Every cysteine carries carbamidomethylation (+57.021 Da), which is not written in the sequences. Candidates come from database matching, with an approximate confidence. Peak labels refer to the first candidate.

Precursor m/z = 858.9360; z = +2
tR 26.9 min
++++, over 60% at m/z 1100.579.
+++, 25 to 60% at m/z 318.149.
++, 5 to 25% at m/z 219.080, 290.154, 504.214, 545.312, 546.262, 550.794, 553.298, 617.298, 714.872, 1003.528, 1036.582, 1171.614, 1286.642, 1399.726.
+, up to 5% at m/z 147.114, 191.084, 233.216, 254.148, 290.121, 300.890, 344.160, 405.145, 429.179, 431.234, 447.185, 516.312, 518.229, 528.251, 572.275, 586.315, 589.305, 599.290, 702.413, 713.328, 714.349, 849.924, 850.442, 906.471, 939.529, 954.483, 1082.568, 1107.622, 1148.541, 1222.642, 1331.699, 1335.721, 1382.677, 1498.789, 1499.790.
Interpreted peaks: 147.114 = y1 +K, 516.312 = y4 +QQI, 702.413 = y6 +SV, 906.471 = y8 +GM(ox), 1003.528 = y9 +P, 1100.579 = y10 +P, 550.794 = y10^2+, 1171.614 = y11 +A, 586.315 = y11^2+, 1286.642 = y12 +D, 1399.726 = y13 +L, 1498.789 = y14 +V, 219.080 = b2 +M(ox)A, 318.149 = b3 +V, 431.234 = b4 +L, 546.262 = b5 +D, 617.298 = b6 +A, 714.349 = b7 +P, 939.529 = y9-CH4SO, 1036.582 = y10-CH4SO, 1082.568 = y10-H2O, 1107.622 = y11-CH4SO, 1222.642 = y12-CH4SO, 1335.721 = y13-CH4SO, 254.148 = b3-CH4SO, 528.251 = b5-H2O, 553.298 = b6-CH4SO, 599.290 = b6-H2O, 191.084 = a2, 290.154 = a3, 589.305 = a6, 849.924 = precursor-H2O^2+, 1499.790 = y14 M+1
Rank 1: M(ox)AVLDAPPGM(ox)SVQQIK (0.99)
Mods: oxidation on M1 and oxidation on M10
Formula: C73H125N19O24S2
Theoretical neutral mass: 1715.8586 Da
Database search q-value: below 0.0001
From protein: Phage tail sheath protein (FEAC_28460, A0A0D8FR14)
Taxon: Ferrimicrobium acidiphilum
Order not shown by the fragments: M1-A2, G9-M10, S11-V12, Q13-I15

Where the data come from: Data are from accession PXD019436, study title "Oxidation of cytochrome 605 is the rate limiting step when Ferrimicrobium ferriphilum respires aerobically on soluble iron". Source organism: Ferrimicrobium acidiphilum DSM 19497. Recorded for this sample: strain: DSM 19497; material: cells. The protease here was trypsin. Tandem mass spectra were obtained on Orbitrap Fusion by means of HCD fragmentation.